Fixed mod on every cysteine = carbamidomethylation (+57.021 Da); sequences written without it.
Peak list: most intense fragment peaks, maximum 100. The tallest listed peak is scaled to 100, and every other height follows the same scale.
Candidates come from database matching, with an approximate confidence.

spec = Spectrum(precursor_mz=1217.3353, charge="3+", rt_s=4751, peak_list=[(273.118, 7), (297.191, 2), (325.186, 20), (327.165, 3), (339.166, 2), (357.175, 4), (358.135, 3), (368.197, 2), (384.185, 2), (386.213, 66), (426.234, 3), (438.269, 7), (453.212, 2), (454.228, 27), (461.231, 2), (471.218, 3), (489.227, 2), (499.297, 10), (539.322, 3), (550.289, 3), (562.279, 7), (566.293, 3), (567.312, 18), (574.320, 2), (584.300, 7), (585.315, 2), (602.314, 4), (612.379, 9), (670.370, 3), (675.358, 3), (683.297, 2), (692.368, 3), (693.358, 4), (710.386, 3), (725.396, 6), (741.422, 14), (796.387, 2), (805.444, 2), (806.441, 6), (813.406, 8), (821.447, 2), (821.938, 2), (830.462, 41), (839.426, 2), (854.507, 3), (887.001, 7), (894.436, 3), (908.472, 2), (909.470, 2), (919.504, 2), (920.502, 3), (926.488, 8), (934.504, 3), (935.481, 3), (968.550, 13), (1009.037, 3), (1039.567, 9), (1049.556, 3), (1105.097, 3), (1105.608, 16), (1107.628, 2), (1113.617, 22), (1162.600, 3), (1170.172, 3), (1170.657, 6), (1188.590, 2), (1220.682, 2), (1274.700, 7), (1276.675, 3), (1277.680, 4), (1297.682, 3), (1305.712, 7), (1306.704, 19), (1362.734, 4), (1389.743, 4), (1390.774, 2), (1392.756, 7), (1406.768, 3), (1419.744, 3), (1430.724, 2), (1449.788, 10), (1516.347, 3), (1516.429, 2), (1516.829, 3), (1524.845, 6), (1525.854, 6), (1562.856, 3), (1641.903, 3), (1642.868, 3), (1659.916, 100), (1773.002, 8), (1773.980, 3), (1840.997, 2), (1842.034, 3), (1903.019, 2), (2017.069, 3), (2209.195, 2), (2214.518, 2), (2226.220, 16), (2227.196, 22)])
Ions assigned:
273.118,int(GNT)
325.186,int(PLN)
339.166,int(LNE-H2O)
357.175,int(LNE)
386.213,y3
426.234,int(NTLP)
438.269,int(PLNI)
454.228,int(PLNE)
499.297,y4
567.312,int(PLNEI)
574.320,a7
584.300,b7-H2O
602.314,b7
612.379,y5
725.396,y13^2
741.422,y6
821.447,y15-H2O^2
821.938,y15-NH3^2
830.462,y15^2
854.507,y7
887.001,y16^2
908.472,b10-H2O
909.470,b10-NH3
926.488,b10
968.550,y8
1039.567,b11
1105.097,y20-NH3^2
1105.608,y9
1113.617,y20^2
1170.172,y21^2
1220.682,y22^2
1277.680,y23^2
1297.682,y24-NH3^2
1305.712,y11
1362.734,y25^2
1389.743,b28-H2O^2
1392.756,y12
1406.768,b15-H2O
1449.788,y13
1516.347,y28-NH3^2
1524.845,y28^2
1562.856,y14
1641.903,y15-H2O
1642.868,y15-NH3
1659.916,y15
1773.002,y16
2209.195,y20-NH3
2226.220,y20
Proposed peptides:
1. ILSGSGSPLNIGNTLPLNEIPLGSSIHNIELIPNR	firm, 98%
Modified residues: none | Chemical formula: C161H269N45O51 | Calculated mass: 3648.9839 Da | Matched intensity: 73% | Bonds covered: 20 of 34 | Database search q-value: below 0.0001 | From protein: Large ribosomal subunit protein uL2c (rpl2, A0T0I1) | Protein positions: 116-150

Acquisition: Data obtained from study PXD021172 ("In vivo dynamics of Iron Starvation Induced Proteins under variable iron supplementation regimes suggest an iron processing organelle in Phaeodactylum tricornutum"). The sample derives from Phaeodactylum tricornutum. Sample conditions: material: cells. Protein digestion was performed with trypsin. Spectra were acquired on Q Exactive Plus.